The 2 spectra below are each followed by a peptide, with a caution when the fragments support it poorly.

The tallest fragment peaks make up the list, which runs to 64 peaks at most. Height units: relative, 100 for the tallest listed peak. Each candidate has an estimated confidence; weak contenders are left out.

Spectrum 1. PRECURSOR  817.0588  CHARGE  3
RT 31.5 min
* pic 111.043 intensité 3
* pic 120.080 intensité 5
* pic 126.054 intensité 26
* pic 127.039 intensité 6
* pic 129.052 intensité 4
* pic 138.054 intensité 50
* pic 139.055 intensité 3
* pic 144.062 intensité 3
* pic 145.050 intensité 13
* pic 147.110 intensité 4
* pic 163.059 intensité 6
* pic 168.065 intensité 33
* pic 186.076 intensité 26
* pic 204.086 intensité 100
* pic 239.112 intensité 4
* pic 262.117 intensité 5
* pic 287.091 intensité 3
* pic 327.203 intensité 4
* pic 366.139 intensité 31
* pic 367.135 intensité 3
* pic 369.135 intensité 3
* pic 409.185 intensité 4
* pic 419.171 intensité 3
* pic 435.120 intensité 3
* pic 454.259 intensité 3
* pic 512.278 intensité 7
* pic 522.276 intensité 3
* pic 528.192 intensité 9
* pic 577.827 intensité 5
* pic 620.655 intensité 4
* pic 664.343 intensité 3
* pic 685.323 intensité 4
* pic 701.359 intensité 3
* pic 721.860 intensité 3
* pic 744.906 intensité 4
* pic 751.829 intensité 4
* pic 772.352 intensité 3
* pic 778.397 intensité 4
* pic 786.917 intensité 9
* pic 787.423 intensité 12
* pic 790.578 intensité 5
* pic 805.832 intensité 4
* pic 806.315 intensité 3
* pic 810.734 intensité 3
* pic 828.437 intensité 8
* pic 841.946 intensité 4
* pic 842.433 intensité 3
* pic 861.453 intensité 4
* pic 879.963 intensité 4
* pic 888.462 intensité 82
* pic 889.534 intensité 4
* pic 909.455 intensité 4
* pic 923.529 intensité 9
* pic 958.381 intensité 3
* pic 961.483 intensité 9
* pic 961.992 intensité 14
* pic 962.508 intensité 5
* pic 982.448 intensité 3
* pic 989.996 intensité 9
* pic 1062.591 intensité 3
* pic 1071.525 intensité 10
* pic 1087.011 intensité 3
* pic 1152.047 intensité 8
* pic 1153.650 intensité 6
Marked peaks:
147.11: y1+
512.28: y4+
923.53: y8+
962.51: b9+
664.34: b12++
138.05: ox HexNAc fragment
168.07: ox HexNAc-2H2O
186.08: ox HexNAc-H2O
204.09: ox HexNAc
366.14: ox HexHexNAc
528.19: ox Hex2HexNAc
786.92: Y0++
888.46: Y1++
961.48: Y1+Fuc++
990.00: Y2++
1152.05: Y4++
120.08: immonium F
787.42: Y0++ isotope
961.99: Y1+Fuc++ isotope
Sequence: TN[Glycan:HexNAc2Hex2Fuc1]STFVQALVEHVK, 0.90
Mass error: +0.6 ppm
Neutral mass: 2448.155 Da

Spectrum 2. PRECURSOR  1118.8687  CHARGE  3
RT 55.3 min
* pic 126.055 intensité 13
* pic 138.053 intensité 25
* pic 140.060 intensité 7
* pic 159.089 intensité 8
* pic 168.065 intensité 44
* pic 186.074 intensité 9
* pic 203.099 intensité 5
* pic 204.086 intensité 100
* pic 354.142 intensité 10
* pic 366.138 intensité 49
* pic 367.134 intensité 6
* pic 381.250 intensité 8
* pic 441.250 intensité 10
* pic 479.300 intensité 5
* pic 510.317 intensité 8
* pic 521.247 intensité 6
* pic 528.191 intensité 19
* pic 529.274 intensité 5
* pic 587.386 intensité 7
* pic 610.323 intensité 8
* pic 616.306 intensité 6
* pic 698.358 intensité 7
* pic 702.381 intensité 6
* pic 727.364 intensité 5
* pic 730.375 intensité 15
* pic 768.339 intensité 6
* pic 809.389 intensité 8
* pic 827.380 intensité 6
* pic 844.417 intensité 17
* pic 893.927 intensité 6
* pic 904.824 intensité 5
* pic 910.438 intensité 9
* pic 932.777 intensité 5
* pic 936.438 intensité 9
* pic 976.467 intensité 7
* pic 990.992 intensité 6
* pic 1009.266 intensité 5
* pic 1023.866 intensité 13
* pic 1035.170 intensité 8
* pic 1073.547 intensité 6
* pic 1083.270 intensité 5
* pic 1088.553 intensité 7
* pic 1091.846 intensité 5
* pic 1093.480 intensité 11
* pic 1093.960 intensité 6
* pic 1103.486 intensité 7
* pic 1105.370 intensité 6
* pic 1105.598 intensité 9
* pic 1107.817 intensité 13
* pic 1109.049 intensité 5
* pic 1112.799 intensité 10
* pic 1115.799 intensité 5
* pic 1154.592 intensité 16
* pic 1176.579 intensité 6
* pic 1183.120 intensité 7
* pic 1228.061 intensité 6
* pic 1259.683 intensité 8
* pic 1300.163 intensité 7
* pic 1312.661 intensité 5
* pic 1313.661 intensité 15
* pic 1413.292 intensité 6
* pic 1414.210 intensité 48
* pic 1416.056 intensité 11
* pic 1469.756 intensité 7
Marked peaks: no ion series assigned
Sequence: no peptide assigned
Neutral mass: 3353.584 Da

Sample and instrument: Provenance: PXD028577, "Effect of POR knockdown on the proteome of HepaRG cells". This sample is of Homo sapiens origin. Proteomic effects of CRISPR/Cas9-mediated POR knockdown in the human hepatic cell line HepaRG were studied. Two independent POR knockdown lines were compared with a vector control line using label-free LC-MS/MS, with three biological replicates each. Conditions of this sample: strain: HepaRG; material: differentiated HepaRG cells. The proteins had been digested by trypsin. MS instrument: 6550 iFunnel Q-TOF LC/MS.